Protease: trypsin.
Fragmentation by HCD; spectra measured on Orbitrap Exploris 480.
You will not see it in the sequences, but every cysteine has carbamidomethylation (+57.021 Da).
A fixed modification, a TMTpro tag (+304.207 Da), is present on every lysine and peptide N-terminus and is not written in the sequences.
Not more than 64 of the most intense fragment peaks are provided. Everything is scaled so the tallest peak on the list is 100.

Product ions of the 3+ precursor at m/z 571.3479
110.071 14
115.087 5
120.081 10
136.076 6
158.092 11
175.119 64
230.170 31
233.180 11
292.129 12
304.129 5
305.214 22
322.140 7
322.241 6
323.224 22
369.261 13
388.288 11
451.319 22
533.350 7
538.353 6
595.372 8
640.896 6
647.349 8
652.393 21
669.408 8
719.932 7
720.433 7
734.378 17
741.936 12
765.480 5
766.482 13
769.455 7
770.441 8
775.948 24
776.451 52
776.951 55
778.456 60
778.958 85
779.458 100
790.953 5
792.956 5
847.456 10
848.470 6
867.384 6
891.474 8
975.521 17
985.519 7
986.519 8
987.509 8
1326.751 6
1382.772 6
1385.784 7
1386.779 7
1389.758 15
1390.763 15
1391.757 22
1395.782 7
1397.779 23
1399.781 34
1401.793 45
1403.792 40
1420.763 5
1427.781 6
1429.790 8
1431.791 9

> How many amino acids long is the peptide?
It contains 10 residues.

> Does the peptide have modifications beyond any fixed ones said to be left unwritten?
None to report.

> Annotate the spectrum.
175.119 -> y1 +R, 647.349 -> y6, 734.378 -> y7 +S, 847.456 -> y8 +L, 975.521 -> y9 +Q, 369.261 -> b1++ +K, 533.350 -> b4++ +QLS, 640.896 -> b6++ +SQ, 669.408 -> b7++ +G, 719.932 -> b8++ +T, 769.455 -> b9++ +V, 158.092 -> y1-NH3, 305.214 -> tag ion, 720.433 -> b8++ isotope

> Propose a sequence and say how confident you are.
1. KQLSSQGTVR | 99%